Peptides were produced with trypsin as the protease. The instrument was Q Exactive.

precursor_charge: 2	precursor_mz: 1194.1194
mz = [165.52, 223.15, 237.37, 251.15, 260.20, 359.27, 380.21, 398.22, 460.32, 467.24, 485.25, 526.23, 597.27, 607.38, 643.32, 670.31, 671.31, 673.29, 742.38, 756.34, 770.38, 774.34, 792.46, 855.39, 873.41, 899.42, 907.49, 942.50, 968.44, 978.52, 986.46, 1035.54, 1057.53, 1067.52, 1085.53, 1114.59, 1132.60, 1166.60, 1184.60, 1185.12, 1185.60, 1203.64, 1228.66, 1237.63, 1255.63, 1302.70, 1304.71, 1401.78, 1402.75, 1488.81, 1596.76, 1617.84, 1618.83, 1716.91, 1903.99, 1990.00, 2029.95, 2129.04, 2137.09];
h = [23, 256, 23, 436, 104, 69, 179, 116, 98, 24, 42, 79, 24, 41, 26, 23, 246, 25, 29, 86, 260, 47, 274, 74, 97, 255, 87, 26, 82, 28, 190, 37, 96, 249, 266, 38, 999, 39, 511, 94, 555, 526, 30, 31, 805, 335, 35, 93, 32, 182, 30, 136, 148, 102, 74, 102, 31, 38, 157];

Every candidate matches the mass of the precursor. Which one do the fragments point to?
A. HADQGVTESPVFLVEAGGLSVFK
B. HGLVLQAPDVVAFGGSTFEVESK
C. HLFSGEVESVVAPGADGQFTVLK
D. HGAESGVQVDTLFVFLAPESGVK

C
b and y ions with a match: 1 for A, 0 for B, 27 for C and 1 for D.

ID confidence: confident
Peak annotations: {"y11": 1132.60, "b12": 1255.63, "precursor-NH3^2": 1185.60, "y12": 1203.64, "b11": 1184.60, "b2": 251.15, "y13": 1302.70, "y7": 792.46, "b10": 1085.53, "b7": 770.38, "a2": 223.15, "b8": 899.42, "b10-H2O": 1067.52, "b6": 671.31, "b9": 986.46, "y15": 1488.81, "b3-H2O": 380.21, "y21": 2137.09, "y16 iso1": 1618.83, "y16": 1617.84, "b3": 398.22, "y2": 260.20, "y20": 1990.00, "y17": 1716.91, "y4": 460.32, "a10": 1057.53, "precursor-H2O^2": 1185.12, "y14": 1401.78, "y8": 907.49, "b9-H2O": 968.44, "PGADGQ internal": 526.23, "y3": 359.27, "b4": 485.25, "y5": 607.38, "b11-H2O": 1166.60, "y11-H2O": 1114.59, "y10": 1035.54, "b12-H2O": 1237.63, "y9": 978.52, "a6": 643.32, "b4-H2O": 467.24}